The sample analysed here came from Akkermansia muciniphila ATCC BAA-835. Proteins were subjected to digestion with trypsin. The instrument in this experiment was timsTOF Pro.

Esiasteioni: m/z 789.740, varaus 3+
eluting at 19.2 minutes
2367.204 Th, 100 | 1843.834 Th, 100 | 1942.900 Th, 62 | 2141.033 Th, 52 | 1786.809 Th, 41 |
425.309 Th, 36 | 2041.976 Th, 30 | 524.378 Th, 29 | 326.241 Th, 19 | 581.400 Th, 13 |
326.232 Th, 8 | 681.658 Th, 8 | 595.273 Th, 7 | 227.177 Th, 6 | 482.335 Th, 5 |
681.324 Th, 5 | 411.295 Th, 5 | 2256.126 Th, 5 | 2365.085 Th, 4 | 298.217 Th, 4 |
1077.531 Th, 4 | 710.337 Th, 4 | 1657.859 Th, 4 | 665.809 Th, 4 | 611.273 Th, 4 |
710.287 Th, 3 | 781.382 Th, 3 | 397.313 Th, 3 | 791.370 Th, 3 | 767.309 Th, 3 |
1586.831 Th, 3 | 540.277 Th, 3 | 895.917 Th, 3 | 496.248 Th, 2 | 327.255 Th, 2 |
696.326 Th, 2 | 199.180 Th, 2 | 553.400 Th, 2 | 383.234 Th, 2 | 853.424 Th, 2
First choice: LLVVVGPC[Carbamidomethyl]SIHDPQAAVDYASR - highly likely
Explained intensity: 90%; Bonds covered: 10 of 21; Taxon: Akkermansia muciniphila; Observed mass: 2366.198 Da; Stretches of unproven order: P7-D12, P13-A15, Y19-R22
Assignments: 199.180 (a2) | 227.177 (b2) | 326.241 (b3) | 397.313 (a4) | 411.295 (int. LVVV) | 425.309 (b4) | 496.248 (y4) | 524.378 (b5) | 581.400 (b6) | 611.273 (y5) | 681.324 (y19+++) | 681.658 (y19+++ isotope) | 710.287 (int. PC[Carbamidomethyl]SIHD) | 710.337 (y6) | 781.382 (y7) | 1077.531 (y10) | 1586.831 (b15) | 1657.859 (b16) | 1786.809 (y16) | 1843.834 (y17) | 1942.900 (y18) | 2041.976 (y19) | 2141.033 (y20) | 2367.204 (precursor)